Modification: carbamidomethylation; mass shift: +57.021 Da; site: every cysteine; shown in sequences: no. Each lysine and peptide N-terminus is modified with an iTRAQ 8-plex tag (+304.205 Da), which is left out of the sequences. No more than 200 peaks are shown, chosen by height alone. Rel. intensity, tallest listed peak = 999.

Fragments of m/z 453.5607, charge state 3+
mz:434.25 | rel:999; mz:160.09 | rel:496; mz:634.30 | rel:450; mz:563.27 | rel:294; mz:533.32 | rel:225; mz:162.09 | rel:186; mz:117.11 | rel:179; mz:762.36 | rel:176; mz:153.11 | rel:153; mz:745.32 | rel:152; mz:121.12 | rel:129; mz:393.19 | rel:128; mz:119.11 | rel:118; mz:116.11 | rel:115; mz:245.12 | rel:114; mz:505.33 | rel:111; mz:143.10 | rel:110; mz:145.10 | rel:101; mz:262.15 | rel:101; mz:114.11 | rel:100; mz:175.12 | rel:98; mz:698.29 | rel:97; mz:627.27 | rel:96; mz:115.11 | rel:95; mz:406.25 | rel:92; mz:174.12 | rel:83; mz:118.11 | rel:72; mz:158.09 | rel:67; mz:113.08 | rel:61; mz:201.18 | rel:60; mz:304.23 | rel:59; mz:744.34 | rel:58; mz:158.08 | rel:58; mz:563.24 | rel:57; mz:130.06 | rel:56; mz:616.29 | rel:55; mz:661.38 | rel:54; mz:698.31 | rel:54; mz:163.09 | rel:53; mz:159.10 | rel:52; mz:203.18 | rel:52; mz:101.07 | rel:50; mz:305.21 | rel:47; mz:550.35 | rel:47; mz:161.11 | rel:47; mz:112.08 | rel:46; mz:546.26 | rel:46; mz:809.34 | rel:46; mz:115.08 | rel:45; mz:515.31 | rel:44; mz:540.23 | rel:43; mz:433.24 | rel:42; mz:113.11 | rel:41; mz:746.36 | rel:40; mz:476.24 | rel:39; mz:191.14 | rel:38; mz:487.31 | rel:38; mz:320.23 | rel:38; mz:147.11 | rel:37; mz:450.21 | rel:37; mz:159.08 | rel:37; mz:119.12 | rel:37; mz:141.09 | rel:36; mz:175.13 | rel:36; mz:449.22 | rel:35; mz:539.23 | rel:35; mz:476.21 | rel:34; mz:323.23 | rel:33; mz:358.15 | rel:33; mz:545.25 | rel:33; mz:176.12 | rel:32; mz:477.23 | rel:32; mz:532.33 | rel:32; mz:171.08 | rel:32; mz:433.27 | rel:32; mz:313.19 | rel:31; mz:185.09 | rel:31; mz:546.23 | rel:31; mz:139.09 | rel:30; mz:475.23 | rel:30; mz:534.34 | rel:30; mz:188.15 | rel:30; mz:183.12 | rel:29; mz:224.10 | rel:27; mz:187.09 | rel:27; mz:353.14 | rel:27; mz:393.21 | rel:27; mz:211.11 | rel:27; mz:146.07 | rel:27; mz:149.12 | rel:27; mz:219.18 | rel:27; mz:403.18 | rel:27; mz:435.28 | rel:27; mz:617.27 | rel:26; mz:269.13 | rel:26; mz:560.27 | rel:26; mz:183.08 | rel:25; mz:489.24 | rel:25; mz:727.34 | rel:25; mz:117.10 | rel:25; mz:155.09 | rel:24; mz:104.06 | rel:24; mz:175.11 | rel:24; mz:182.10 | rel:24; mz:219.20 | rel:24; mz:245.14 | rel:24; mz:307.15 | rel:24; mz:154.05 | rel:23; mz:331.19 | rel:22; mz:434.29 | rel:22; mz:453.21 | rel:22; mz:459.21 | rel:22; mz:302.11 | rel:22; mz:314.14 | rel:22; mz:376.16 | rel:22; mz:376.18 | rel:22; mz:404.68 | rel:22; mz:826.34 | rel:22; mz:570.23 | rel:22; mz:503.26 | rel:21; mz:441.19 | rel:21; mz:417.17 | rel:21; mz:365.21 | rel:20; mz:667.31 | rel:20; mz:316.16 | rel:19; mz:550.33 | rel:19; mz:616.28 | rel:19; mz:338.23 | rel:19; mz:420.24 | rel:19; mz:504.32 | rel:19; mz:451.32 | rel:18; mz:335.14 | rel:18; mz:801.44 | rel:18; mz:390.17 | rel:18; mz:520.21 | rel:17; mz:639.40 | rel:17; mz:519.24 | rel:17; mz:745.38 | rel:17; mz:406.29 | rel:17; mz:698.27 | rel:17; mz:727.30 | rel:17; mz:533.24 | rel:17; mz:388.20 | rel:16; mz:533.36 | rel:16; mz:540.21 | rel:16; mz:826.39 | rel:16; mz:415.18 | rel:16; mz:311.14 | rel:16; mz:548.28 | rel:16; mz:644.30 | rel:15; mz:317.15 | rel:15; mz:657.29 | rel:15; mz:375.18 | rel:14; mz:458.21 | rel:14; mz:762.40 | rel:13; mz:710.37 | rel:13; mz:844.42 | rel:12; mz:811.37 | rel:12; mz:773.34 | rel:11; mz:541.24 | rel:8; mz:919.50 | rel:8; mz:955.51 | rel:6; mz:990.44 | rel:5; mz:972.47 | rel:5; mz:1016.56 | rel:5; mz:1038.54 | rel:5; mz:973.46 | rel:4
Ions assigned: 175.12 = y1 +R, 262.15 = y2 +S, 393.19 = y3 +M, 540.23 = y4 +M[+15.9949], 627.27 = y5 +S, 698.29 = y6 +A, 826.34 = y7 +Q, 434.25 = b1 +E, 533.32 = b2 +V, 661.38 = b3 +Q, 158.09 = y1-NH3, 245.12 = y2-NH3, 375.18 = y3-H2O, 376.16 = y3-NH3, 634.30 = y6-CH4SO, 762.36 = y7-CH4SO, 809.34 = y7-NH3, 404.68 = y7-H2O^2+, 515.31 = b2-H2O, 801.44 = b5-H2O, 406.25 = a1, 505.33 = a2, 101.07 = Q immonium, 104.06 = M immonium, 305.21 = whole tag, 113.11 = reporter, 114.11 = reporter, 115.11 = reporter, 116.11 = reporter, 117.10 = reporter, 117.11 = reporter, 118.11 = reporter, 119.11 = reporter, 121.12 = reporter, 541.24 = y4 isotope
Best candidate: EVQASM[+15.9949]MSR
Posterior probability: 98%
Theoretical neutral mass: 1357.6637 Da
Explained intensity: 45%
Backbone bonds with an ion: 8 of 8
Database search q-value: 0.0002
Measured neutral mass: 1357.660 Da

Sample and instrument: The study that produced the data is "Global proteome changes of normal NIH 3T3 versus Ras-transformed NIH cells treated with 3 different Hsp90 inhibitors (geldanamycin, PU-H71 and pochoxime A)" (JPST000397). The sample under study is from Mus musculus. The sample: material: cultured fibroblast cells; time: 24 h treatment; medium: DMEM with 10% fetal bovine serum; mixed in run: normal NIH-3T3 and Ras-transformed NIH-3T3 cells treated with vehicle (DMSO), geldanamycin, PU-H71 or pochoxime A. Proteolytic enzyme: trypsin. The instrument used was TripleTOF 5600.